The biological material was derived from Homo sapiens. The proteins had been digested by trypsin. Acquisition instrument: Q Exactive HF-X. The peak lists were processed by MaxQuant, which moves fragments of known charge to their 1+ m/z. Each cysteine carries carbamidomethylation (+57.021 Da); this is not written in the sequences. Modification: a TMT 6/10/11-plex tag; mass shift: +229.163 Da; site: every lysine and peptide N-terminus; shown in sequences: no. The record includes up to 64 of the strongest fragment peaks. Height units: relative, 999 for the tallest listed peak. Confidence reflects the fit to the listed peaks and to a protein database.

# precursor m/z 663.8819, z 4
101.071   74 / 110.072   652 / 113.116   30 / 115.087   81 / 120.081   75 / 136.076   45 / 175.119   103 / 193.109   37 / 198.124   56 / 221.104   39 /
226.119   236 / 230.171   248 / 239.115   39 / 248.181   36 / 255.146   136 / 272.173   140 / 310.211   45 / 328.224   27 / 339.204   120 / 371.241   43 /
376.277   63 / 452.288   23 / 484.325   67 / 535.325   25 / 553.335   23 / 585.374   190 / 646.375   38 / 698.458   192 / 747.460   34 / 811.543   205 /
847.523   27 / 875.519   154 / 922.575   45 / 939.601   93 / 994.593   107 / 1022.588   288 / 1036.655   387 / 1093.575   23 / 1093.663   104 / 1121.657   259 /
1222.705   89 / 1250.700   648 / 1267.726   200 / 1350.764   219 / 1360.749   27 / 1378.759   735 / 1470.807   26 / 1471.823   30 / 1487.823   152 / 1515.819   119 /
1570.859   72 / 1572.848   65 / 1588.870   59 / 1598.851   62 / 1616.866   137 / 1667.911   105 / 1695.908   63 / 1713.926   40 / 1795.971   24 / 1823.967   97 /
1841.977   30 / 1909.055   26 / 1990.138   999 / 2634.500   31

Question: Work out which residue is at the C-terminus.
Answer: R, arginine.

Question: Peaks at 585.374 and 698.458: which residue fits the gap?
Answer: The gap is 113.084, which matches leucine or isoleucine (L/I), residue mass 113.084.

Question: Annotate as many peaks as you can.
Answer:
- 175.119: y1+
- 272.173: y2+
- 371.241: y3+
- 484.325: y4+
- 585.374: y5+
- 698.458: y6+
- 811.543: y7+
- 939.601: y8+
- 1036.655: y9+
- 747.460: b2+
- 875.519: b3+
- 1022.588: b4+
- 1121.657: b5+
- 1250.700: b6+
- 1378.759: b7+
- 1515.819: b8+
- 1616.866: b9+
- 1713.926: b10+
- 1841.977: b11+
- 255.146: y2-NH3+
- 922.575: y8-NH3+
- 1360.749: b7-H2O+
- 1598.851: b9-H2O+
- 1695.908: b10-H2O+
- 1823.967: b11-H2O+
- 847.523: a3+
- 994.593: a4+
- 1093.663: a5+
- 1222.705: a6+
- 1350.764: a7+
- 1487.823: a8+
- 1588.870: a9+
- 198.124: int. PQ-CO
- 221.104: int. HT-H2O
- 226.119: int. PQ
- 239.115: int. HT
- 310.211: int. LVP
- 328.224: int. LLT
- 339.204: int. PQL
- 452.288: int. PQLL
- 553.335: int. PQLLT
- 101.071: immonium Q
- 110.072: immonium H
- 120.081: immonium F
- 230.171: whole tag

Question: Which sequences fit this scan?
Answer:
* CKQFVEQHTPQLLTLVPR, 0.99

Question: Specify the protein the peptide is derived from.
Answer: Pulmonary surfactant-associated protein B (SFTPB, P07988), residues 335 to 352.

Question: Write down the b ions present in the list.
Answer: b2, b3, b4, b5, b6, b7, b8, b9, b10 and b11.